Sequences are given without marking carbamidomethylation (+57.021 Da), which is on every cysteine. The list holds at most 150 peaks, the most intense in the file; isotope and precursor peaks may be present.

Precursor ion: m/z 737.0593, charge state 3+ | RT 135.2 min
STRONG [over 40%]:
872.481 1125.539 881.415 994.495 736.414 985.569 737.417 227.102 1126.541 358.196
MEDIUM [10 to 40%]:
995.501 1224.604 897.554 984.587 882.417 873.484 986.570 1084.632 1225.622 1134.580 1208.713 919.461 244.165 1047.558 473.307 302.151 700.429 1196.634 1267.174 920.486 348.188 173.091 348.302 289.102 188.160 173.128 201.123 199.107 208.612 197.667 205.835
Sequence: FRIDFSDIMVLGDINTKPK
Reliability: 0.99
Precursor mass error: -2.4 ppm; Matched intensity: 56%; Bonds covered: 9 of 18; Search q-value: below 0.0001; Organism: Homo sapiens; Residues whose order the peaks leave open: F1-D7, G12-D13, I14-N15, P18-K19
Fragment assignments: 244.165 [y2], 473.307 [y4], 700.429 [y6], 872.481 [y8], 873.484 [y8 isotope], 881.415 [b7], 882.417 [b7 isotope], 919.461 [b16^2+], 985.569 [y9], 986.570 [y9 isotope], 994.495 [b8], 995.501 [b8 isotope], 1084.632 [y10], 1125.539 [b9], 1126.541 [b9 isotope], 1224.604 [b10]

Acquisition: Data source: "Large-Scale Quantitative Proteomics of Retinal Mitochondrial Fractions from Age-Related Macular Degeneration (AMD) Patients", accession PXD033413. Origin (species): Homo sapiens. Sample conditions: material: retinal pigment epithelium, organelle-enriched fraction; clinical group: early AMD (Minnesota Grading System stage 2). Peptides were generated by digestion with trypsin. Tandem mass spectra were obtained on Orbitrap Fusion Lumos.